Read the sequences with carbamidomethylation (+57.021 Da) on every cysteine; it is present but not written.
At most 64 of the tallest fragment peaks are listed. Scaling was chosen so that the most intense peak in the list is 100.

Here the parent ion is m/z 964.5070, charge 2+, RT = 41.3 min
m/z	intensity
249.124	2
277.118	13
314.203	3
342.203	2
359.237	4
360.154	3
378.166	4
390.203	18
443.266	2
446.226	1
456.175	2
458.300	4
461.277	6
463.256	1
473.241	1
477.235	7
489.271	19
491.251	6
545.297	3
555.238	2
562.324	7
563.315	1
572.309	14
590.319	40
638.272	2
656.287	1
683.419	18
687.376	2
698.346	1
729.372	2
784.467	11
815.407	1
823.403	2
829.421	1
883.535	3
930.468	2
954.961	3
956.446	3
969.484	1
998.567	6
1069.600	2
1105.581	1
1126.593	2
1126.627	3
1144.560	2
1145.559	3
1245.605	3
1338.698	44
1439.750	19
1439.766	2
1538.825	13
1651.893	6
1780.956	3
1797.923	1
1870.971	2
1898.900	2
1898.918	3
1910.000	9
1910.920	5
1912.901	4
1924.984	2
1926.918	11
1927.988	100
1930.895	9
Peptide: FEIVTPDGADVTPGAVLAR
Posterior probability: 0.99
Modifications: none | Elemental formula: C86H138N22O28 | Calculated mass: 1927.0051 Da | Mass error: -2.9 ppm | Share of listed intensity explained: 57% | Cleavages seen: 14 of 18 | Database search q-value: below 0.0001 | Taxon: Caulobacter vibrioides | Measured neutral mass: 1926.999 Da | Residues the ladder does not order: P13-A15, L17-R19
Peak identities: 1338.698 y14, 590.319 b5, 489.271 b4, 1439.750 y15, 683.419 y7, 390.203 b3, 572.309 b5-H2O, 1538.825 y16, 277.118 b2, 784.467 y8, 562.324 a5, 1651.893 y17, 461.277 a4, 998.567 y10, 458.300 y4, 359.237 y3, 883.535 y9, 1126.627 y12, 1245.605 b12, 1780.956 y18, 1069.600 y11, 555.238 internal-PDGADV, 930.468 b9, 249.124 a2, 1144.560 b11, 342.203 internal-EIV, 456.175 internal-PDGAD, 687.376 b6

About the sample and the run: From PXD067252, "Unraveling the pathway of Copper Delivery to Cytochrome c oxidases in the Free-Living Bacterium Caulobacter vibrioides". The biological source of the sample is Caulobacter vibrioides NA1000. Recorded for this sample: strain: NA1000; material: whole cells. The protein sample was treated with trypsin for digestion. Instrument used: timsTOF Pro.